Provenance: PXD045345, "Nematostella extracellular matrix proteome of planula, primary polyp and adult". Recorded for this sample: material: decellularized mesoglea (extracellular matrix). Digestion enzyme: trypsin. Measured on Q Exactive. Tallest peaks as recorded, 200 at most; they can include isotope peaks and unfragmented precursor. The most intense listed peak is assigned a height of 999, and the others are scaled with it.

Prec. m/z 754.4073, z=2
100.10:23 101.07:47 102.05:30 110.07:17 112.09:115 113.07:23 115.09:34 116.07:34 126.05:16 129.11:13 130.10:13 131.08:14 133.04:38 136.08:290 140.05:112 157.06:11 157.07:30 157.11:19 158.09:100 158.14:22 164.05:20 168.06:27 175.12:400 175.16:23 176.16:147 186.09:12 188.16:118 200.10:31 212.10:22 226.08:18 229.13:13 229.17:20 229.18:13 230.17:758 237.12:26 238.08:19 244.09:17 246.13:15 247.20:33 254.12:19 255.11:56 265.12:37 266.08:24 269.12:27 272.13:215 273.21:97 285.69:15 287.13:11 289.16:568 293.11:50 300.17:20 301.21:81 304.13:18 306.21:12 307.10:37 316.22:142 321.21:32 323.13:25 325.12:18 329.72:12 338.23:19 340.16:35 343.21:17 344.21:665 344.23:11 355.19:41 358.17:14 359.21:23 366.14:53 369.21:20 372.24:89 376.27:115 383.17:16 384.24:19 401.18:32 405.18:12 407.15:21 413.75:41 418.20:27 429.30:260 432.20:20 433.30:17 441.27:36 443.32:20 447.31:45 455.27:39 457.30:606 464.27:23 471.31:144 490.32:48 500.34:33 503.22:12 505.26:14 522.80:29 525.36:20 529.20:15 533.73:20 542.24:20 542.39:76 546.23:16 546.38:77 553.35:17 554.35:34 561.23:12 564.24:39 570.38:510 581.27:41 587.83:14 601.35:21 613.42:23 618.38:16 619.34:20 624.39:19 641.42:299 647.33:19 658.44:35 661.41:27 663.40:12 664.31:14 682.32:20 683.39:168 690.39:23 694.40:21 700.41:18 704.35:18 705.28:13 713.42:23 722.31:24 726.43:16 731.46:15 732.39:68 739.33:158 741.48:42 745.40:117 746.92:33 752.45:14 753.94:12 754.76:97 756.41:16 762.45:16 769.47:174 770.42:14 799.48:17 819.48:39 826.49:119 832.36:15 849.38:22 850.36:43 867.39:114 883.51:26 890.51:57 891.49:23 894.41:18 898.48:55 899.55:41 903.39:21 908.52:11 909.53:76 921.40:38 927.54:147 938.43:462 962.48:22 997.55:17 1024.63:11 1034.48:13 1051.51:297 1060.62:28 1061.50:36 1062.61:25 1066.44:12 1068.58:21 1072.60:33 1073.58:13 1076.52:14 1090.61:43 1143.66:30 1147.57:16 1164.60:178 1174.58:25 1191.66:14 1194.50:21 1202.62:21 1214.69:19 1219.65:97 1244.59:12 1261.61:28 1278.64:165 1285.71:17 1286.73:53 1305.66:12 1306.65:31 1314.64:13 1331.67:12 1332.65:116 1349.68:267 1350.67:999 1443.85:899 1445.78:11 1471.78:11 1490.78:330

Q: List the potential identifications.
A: [TMT6plex]-NLIAQGTYENR
Probability: 0.99

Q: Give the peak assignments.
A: 101.07 Q immonium, 102.05 E immonium, 112.09 R-NH3 immonium, 129.11 R immonium, 136.08 Y immonium, 157.11 y1-H2O, 158.09 y1-NH3, 175.12 y1, 186.09 internal-QG, 200.10 internal-AQ, 226.08 internal-EN-H2O, 230.17 whole tag, 237.12 internal-TY-CO, 244.09 internal-EN, 265.12 internal-TY, 269.12 internal-QGT-H2O, 272.13 y2-NH3, 287.13 internal-QGT, 289.16 y2, 293.11 internal-YE, 316.22 a1, 344.21 b1, 358.17 internal-AQGT, 401.18 y3-NH3, 407.15 internal-YEN, 418.20 y3, 429.30 a2, 457.30 b2, 542.39 a3, 553.35 b3-NH3, 564.24 y4-NH3, 570.38 b3, 581.27 y4, 613.42 a4, 624.39 b4-NH3, 641.42 b4, 664.31 y5-H2O, 682.32 y5, 722.31 y6-NH3, 739.33 y6, 741.48 a5, 745.40 p-H2O(2+), 752.45 b5-NH3, 769.47 b5, 826.49 b6, 849.38 y7-H2O, 850.36 y7-NH3, 867.39 y7, 899.55 a7, 909.53 b7-H2O, 921.40 y8-NH3, 927.54 b7, 938.43 y8, 1034.48 y9-NH3, 1051.51 y9, 1062.61 a8, 1072.60 b8-H2O, 1073.58 b8-NH3, 1090.61 b8, 1147.57 y10-NH3, 1164.60 y10, 1191.66 a9, 1202.62 b9-NH3, 1219.65 b9

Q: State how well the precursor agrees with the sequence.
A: m/z calculated: 754.4069. Resulting error: +0.5 ppm.

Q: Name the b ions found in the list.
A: b1, b2, b3, b4, b5, b6, b7, b8 and b9.

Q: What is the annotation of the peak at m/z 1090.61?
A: Peak at m/z 1090.61, assigned b8: the first 8 residues (NLIAQGTY), charge 1+.